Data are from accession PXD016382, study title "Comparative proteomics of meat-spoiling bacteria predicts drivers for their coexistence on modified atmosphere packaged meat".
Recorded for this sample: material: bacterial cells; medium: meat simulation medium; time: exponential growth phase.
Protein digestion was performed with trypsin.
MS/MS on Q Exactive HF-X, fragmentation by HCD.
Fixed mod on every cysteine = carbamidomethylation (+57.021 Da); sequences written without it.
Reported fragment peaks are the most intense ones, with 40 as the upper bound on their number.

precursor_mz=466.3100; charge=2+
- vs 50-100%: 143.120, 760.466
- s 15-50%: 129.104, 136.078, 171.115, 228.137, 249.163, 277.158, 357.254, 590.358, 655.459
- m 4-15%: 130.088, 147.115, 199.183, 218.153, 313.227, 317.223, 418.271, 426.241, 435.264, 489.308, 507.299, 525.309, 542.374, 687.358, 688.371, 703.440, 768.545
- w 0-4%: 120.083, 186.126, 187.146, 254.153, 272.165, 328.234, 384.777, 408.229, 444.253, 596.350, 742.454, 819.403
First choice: YLIGKPLK (99%)
PTMs: none | Error: +16.3 ppm | Intensity explained: 40% | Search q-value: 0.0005 | Precursor neutral mass: 930.605 Da
Assignments: 129.104: y1-H2O, 130.088: y1-NH3, 136.078: immonium Y, 147.115: y1, 249.163: a2, 277.158: b2, 328.234: y6²⁺, 357.254: y3, 384.777: y7²⁺, 542.374: y5, 655.459: y6, 768.545: y7